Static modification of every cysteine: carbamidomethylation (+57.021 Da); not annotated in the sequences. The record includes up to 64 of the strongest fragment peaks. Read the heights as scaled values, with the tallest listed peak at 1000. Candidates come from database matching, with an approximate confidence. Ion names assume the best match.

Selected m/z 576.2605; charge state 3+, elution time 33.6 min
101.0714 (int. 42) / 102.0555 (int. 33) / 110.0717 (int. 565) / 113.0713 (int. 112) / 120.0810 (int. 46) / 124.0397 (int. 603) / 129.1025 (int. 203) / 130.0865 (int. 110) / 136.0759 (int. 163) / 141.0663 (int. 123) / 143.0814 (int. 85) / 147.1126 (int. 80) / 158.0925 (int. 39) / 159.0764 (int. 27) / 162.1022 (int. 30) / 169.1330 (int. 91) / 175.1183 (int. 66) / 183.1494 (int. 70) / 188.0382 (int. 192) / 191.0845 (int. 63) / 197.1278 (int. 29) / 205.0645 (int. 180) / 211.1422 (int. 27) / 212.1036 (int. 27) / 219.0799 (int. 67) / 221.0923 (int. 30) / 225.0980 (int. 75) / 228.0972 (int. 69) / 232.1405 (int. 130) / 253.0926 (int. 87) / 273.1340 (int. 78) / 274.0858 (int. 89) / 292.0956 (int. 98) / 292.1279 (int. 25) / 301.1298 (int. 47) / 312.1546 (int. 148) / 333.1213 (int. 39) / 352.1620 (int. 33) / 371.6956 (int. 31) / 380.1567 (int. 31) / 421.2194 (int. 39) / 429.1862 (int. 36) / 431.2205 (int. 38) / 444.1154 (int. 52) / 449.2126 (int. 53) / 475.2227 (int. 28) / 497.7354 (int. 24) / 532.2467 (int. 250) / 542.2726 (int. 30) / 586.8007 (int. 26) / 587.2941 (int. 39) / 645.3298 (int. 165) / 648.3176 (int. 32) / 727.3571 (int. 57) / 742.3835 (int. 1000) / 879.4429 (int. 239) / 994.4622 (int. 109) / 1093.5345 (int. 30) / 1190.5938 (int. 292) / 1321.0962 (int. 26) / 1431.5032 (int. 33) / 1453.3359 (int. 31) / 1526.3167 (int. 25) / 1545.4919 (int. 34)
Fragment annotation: y_1 at 175.1183; y_2 at 232.1405; y_5 at 475.2227; y_6 at 532.2467; y_7 at 645.3298; y_8 at 742.3835; y_8^2 at 371.6956; y_9 at 879.4429; y_10 at 994.4622; y_10^2 at 497.7354; y_11 at 1093.5345; y_12 at 1190.5938; b_2 at 205.0645; b_3 at 292.0956; y_1-17 at 158.0925; y_9-18^2 at 431.2205; y_12-18^2 at 586.8007; b_2-64 at 141.0663; b_3-64 at 228.0972; b_3-18 at 274.0858; internal PV-28 at 169.1330; internal PL-28 at 183.1494; internal SM-28 at 191.0845; internal PV at 197.1278; internal PL at 211.1422; internal NP at 212.1036; internal SM at 219.0799; internal DH-28 at 225.0980; internal DH at 253.0926; internal PVD at 312.1546; internal SMN at 333.1213; internal VDH at 352.1620; internal PVDH at 449.2126; imm E at 102.0555; imm H at 110.0717
Interpretation: GM[Oxidation]SMNPVDHPLGGGEGR
P(correct): 99%
Molecular formula: C69H111N23O25S2
Calculated mass: 1725.7563 Da
Mass error: +2.0 ppm
Explained intensity: 65%
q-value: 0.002
From protein: Large ribosomal subunit protein uL2 (rplB, A0A0B7GXP4)
Residues whose order the peaks leave open: G1-M2, M4-N5, G13-E15

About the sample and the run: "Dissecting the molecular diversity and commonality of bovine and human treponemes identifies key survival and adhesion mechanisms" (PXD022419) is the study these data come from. Sample conditions: material: cell pellet. The digesting enzyme was trypsin. Instrument | Q Exactive.